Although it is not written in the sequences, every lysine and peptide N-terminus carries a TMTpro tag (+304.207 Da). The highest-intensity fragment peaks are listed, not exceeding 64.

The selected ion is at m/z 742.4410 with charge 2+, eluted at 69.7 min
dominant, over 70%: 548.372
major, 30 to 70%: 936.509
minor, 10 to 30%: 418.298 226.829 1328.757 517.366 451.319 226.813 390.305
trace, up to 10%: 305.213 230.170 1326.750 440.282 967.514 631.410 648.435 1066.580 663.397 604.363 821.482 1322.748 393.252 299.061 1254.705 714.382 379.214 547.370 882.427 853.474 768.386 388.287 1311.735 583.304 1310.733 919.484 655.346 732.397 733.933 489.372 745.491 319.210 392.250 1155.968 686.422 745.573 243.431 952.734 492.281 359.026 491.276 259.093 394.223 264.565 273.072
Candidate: LVNW[+3.9949]DPK
Certainty: 0.90
Modifications: oxidation to kynurenine on W4
Elemental formula: C56[13C]14H112N12[15N]4O18
Mass error: -1.2 ppm
Backbone bonds with an ion: 6 of 6
Residues the ladder does not order: none
Ions assigned: tag ion = 305.21, a1 = 390.31, b1 = 418.30, y1 = 451.32, a2 = 489.37, b2 = 517.37, y2 = 548.37, b3 = 631.41, y3 = 663.40, prec-NH3²⁺ = 733.93, b4 = 821.48, y4 = 853.47, b5-NH3 = 919.48, b5 = 936.51, y5 = 967.51, y6 = 1066.58

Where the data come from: Digest: trypsin. The instrument was Orbitrap Fusion Lumos.